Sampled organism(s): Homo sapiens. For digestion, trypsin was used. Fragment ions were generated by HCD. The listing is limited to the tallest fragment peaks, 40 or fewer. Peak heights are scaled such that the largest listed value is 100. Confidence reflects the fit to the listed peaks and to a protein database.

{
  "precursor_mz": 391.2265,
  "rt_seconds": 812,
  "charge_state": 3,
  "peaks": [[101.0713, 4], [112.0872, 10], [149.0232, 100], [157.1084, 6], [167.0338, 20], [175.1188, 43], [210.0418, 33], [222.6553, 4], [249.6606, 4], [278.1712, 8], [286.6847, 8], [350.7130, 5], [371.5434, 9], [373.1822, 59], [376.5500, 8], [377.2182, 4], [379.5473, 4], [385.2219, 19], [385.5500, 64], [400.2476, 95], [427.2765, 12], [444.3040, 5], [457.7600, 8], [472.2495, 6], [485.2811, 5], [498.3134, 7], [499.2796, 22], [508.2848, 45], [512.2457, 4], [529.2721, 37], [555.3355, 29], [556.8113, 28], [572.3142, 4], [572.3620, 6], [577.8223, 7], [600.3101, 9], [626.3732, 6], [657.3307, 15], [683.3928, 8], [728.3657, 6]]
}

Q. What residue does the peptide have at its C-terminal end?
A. R, that is, arginine.

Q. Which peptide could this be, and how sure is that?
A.
* RTDVGAGALRR	0.99

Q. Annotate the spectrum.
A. 112.0872 imm R-NH3, 157.1084 y1-H2O, 175.1188 y1, 222.6553 y3(2+), 249.6606 y4-NH3(2+), 278.1712 y5-NH3(2+), 286.6847 y5(2+), 350.7130 y7(2+), 373.1822 b3, 385.2219 parent-H2O(3+), 385.5500 parent-NH3(3+), 400.2476 y8(2+), 427.2765 y3-NH3, 444.3040 y3, 457.7600 y9(2+), 472.2495 b4, 498.3134 y4-NH3, 499.2796 b10(2+), 508.2848 y10(2+), 512.2457 b5-NH3, 529.2721 b5, 555.3355 y5-NH3, 572.3142 a6, 572.3620 y5, 600.3101 b6, 626.3732 y6-NH3, 657.3307 b7, 683.3928 y7-NH3, 728.3657 b8